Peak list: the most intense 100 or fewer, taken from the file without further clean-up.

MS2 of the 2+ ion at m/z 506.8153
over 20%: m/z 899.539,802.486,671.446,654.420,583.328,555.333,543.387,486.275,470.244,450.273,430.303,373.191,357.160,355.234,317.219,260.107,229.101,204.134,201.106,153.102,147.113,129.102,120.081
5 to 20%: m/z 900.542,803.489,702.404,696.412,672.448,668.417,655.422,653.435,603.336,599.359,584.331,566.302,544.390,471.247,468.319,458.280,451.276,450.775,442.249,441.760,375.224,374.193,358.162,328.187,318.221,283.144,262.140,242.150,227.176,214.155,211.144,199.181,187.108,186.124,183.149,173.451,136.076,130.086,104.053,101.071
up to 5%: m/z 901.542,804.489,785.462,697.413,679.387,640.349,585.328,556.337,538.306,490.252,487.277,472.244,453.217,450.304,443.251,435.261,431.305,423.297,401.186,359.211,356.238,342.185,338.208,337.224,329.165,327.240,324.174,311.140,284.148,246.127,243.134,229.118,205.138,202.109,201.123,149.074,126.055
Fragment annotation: 101.071 is Q immonium, 104.053 is M immonium, 129.102 is y1-H2O, 130.086 is y1-NH3, 147.113 is y1, 183.149 is a2, 186.124 is y2-H2O, 187.108 is y2-NH3, 199.181 is int. LI-CO, 201.106 is int. PM-CO, 202.109 is int. PM-CO 13C, 204.134 is y2, 205.138 is y2 13C, 211.144 is b2, 214.155 is int. QL-CO, 227.176 is int. LI, 229.101 is int. PM, 242.150 is int. QL, 260.107 is int. MQ, 317.219 is y3, 318.221 is y3 13C, 324.174 is b3-H2O, 342.185 is b3, 355.234 is int. QLI, 356.238 is int. QLI 13C, 357.160 is int. PMQ, 358.162 is int. PMQ 13C, 373.191 is int. MQL, 374.193 is int. MQL 13C, 430.303 is y4, 431.305 is y4 13C, 441.760 is y8-NH3++, 442.249 is a4, 443.251 is a4 13C, 450.273 is y8++, 450.775 is y8++ 13C, 451.276 is y8++ 13C2, 453.217 is b4-NH3, 468.319 is int. QLII, 470.244 is b4, 471.247 is b4 13C, 486.275 is int. MQLI, 487.277 is int. MQLI 13C, 543.387 is y5, 544.390 is y5 13C, 555.333 is a5, 556.337 is a5 13C, 566.302 is b5-NH3, 583.328 is b5, 584.331 is b5 13C, 654.420 is y6-NH3, 655.422 is y6-NH3 13C, 668.417 is a6, 671.446 is y6, 672.448 is y6 13C, 679.387 is b6-NH3, 696.412 is b6, 697.413 is b6 13C, 785.462 is y7-NH3, 802.486 is y7, 803.489 is y7 13C, 804.489 is y7 13C2, 899.539 is y8, 900.542 is y8 13C, 901.542 is y8 13C2
Peptide call: IPMQLIIGK - 0.99
Modifications: none | Mass error: +1.0 ppm | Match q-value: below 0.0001 | Measured neutral mass: 1011.616 Da | Order not fixed by the main ion series: none

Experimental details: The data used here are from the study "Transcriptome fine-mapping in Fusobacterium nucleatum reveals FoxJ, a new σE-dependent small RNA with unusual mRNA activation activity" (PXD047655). Sample species: Fusobacterium nucleatum subsp. nucleatum ATCC 23726. Sample details: strain: ATCC 23726; material: cells; genome: NZ_CP028109.1. Cleaved with trypsin. Acquired on Orbitrap Fusion with HCD.